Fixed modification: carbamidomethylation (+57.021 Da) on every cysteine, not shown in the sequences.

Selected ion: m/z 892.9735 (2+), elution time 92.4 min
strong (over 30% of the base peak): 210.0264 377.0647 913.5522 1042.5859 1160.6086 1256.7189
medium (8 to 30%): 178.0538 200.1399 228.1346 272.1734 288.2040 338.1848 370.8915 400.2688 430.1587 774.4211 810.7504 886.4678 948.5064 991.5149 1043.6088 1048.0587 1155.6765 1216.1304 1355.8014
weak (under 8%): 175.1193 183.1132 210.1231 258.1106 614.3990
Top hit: GDEQVTIEGLETIKPR
How sure: very strong, 99%
Calculated mass: 1783.9316 Da
Precursor error: +0.5 ppm
Share of listed intensity explained: 46%
Bond coverage: 9 of 15
Precursor neutral mass: 1783.932 Da
Order not fixed by the main ion series: G1-Q4, G9-E11, T12-I13
Fragment matches:
m/z 175.1193: y1 +R
m/z 272.1734: y2 +P
m/z 400.2688: y3 +K
m/z 614.3990: y5 +TI
m/z 913.5522: y8 +GLE
m/z 1042.5859: y9 +E
m/z 1155.6765: y10 +I
m/z 1256.7189: y11 +T
m/z 1355.8014: y12 +V
m/z 430.1587: b4
m/z 200.1399: int QV-CO
m/z 228.1346: int QV
m/z 258.1106: int EQ

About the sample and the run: Proteins were subjected to digestion with trypsin. Spectra were acquired on Q Exactive.